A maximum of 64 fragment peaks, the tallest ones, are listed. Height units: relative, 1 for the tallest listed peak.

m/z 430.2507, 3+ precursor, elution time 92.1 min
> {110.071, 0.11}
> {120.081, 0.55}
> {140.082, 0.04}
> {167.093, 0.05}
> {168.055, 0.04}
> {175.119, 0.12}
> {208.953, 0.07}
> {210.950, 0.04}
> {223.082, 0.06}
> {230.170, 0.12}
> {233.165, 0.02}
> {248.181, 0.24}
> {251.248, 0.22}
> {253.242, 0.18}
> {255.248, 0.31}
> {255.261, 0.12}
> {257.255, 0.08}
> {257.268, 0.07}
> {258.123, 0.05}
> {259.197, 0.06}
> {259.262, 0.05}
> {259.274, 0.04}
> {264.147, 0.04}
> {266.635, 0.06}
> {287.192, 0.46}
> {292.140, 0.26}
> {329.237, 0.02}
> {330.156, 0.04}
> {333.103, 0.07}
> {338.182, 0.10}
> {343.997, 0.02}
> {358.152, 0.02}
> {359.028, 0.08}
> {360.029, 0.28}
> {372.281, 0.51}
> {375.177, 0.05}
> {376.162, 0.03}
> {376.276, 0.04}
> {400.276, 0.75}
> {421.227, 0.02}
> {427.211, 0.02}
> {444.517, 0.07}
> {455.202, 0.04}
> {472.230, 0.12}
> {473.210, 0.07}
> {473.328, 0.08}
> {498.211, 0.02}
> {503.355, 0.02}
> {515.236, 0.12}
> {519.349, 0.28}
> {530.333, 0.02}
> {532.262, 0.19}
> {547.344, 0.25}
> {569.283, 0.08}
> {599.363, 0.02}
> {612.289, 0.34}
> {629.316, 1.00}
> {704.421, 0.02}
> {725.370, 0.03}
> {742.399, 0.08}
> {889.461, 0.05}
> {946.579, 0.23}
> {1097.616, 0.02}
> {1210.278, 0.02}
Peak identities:
175.119 y1
338.182 y2
532.262 y3
266.635 y3++
629.316 y4
742.399 y5
889.461 y6
287.192 b1
400.276 b2
547.344 b3
515.236 y3-NH3
258.123 y3-NH3++
612.289 y4-NH3
725.370 y5-NH3
259.197 a1
372.281 a2
519.349 a3
264.147 int. PH[+57.0215]-CO
292.140 int. PH[+57.0215]
330.156 int. H[+57.0215]Y-CO
358.152 int. H[+57.0215]Y
455.202 int. PH[+57.0215]Y
110.071 imm H
120.081 imm F
230.170 whole tag
Candidates: {"[+229.1629]-GLFLPH[+57.0215]YR": "fairly high, 90%"}
PTMs: a TMT 6/10/11-plex tag on the N-terminus and carbamidomethylation on H6
Calculated mass: 1287.7291 Da
Share of listed intensity explained: 65%
Bond coverage: 7 of 7
Measured neutral mass: 1287.730 Da
Order not shown by the fragments: none

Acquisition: Taxonomy: Cyprinodon variegatus. Sample conditions: run type: fraction series; material: liver; sex: male; TMT mix: 5 ethinyl estradiol 100 ng/L pools and 5 solvent control (DMSO) pools; time: 7 days exposure. Digested with trypsin. These spectra were measured on LTQ Orbitrap Elite.